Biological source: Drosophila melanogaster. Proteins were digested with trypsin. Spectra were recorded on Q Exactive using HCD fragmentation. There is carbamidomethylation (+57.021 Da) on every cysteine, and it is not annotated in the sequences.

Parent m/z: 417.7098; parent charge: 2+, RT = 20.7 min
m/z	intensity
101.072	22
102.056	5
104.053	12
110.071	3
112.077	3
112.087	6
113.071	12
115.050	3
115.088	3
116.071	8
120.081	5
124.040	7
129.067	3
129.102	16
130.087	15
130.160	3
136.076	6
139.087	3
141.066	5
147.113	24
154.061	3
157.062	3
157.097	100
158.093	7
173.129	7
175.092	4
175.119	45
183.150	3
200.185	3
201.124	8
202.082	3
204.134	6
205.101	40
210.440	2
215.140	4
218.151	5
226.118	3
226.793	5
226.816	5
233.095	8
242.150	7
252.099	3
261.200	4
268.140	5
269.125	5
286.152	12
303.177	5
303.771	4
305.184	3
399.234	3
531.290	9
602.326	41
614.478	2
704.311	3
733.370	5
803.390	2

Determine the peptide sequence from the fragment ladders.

Precursor m/z = 417.7098, charge = 2+, neutral mass = 833.405 Da.

From the C-terminus, the y series, with water plus one proton (19.018) as its origin:
y1 175.119: +156.101 = R
y2 303.177: +128.058 = Q
y4 531.290: +228.113 = a gap consistent with D + L/I, or E + V, or M + P
y5 602.326: +71.036 = A
y6 733.370: +131.044 = M
The last y ion falls 101.04 short of MH+, which corresponds to T

Combined: TMA(228.113 Da)QR. These steps give only the mass of each gap.

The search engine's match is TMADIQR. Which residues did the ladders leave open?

228.113 = DI (calculated 228.111)
Calculated mass 833.407 Da; observed 833.405 Da.

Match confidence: firm, 99%
Interpreted peaks: imm(Q) (101.072), imm(M) (104.053), imm(R-NH3) (112.087), y1-NH3 (158.093), y1 (175.119), a2 (205.101), b2 (233.095), y2-NH3 (286.152), y2 (303.177), y3-NH3 (399.234), y4 (531.290), y5 (602.326), y6 (733.370)